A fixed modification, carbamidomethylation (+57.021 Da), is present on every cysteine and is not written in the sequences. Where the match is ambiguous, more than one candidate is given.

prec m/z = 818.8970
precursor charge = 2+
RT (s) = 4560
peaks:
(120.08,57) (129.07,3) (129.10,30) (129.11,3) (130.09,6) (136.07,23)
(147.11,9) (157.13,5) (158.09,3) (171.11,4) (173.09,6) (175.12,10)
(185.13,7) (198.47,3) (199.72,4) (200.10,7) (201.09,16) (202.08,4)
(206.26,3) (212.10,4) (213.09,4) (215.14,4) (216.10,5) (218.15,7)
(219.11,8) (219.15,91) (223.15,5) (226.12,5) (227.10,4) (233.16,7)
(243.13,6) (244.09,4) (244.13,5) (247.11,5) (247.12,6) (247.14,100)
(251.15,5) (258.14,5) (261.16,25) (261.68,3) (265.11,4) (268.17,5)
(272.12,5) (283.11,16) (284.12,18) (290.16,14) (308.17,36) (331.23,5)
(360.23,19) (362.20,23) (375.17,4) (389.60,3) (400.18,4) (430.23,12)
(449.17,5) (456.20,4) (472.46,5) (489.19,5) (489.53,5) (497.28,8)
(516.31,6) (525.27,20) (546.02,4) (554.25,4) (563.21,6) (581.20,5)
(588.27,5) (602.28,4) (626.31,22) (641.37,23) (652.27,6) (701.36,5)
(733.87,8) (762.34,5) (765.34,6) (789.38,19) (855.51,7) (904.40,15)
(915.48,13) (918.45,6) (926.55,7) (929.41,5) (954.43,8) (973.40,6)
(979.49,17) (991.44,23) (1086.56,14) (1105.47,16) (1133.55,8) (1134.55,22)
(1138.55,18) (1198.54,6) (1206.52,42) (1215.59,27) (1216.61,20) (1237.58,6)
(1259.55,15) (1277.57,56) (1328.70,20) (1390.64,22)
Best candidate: VFLATNSDYTYTNK (confidence 0.99)
Modifications: none
Calculated monoisotopic mass: 1635.7781 Da
Mass error: +0.9 ppm
Share of listed intensity explained: 53%
Backbone bonds with an ion: 12 of 13
Source protein: E3.1.3.5 (MEDL_37563, A0A8S3T186)
Position in protein: 224-237
Protein's organism: Mytilus edulis
Neutral mass: 1635.779 Da
Annotated peaks:
immonium F 120.08
y1-H2O+ 129.10
y1-NH3+ 130.09
immonium Y 136.07
y1+ 147.11
internal-LA-CO 157.13
internal-AT 173.09
internal-LA 185.13
internal-NS 202.08
internal-TN 216.10
a2+ 219.15
y2-NH3+ 244.13
b2+ 247.14
y2+ 261.16
b3+ 360.23
y3+ 362.20
y4+ 525.27
y5+ 626.31
y6+ 789.38
y7+ 904.40
y8+ 991.44
y9+ 1105.47
y10+ 1206.52
y11-H2O+ 1259.55
y11+ 1277.57
y12+ 1390.64

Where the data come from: Biological source: Mytilus edulis. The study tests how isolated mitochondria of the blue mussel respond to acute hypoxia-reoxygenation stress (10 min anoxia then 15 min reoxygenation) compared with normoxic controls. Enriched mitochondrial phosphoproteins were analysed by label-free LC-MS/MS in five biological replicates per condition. Experimental condition: material: digestive gland mitochondria; extract: phosphoprotein enrichment; treatment: hypoxia-reoxygenation (10 min anoxia, 15 min reoxygenation). Peptides were generated by digestion with trypsin. Instrument used: Q Exactive.